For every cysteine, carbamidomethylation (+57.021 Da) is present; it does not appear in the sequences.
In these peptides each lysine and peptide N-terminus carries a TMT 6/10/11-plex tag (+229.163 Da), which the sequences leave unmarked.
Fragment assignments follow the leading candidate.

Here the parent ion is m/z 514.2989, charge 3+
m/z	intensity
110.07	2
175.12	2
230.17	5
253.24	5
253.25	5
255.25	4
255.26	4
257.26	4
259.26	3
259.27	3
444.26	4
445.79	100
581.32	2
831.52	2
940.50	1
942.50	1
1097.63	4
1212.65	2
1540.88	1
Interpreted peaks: 175.12 y(1)+ | 831.52 y(5)+ | 1097.63 y(7)+ | 1212.65 y(8)+ | 444.26 b(2)+ | 581.32 b(3)+ | 1540.88 precursor+ | 110.07 H immonium | 230.17 tag ion
Call: VN(deam)HEGEIKR
ID confidence: fairly high
Competing matches: -
Mods: deamidation on N2; Molecular formula: C61[13C]8H115N17[15N]2O20; Monoisotopic mass: 1539.8775 Da; Precursor error: -1.7 ppm; Matched intensity: 15%; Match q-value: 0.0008; From protein: Vitellinogen open beta-sheet domain-containing protein (MGAL_10B011716, A0A8B6HL13); Residues: 1981-1989; Precursor neutral mass: 1539.875 Da; Residues the ladder does not order: G5-K8

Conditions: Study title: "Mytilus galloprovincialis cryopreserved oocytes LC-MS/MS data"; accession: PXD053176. Sample organism: Mytilus galloprovincialis. Recorded for this sample: material: oocytes; multiplexed conditions: seawater control, DMSO 1.5 M, ethylene glycol 1.5 M, each cryoprotectant with flash freezing or monitored slow freezing; fraction: 3. The peptides result from digestion with trypsin. The instrument used was LTQ Orbitrap Elite.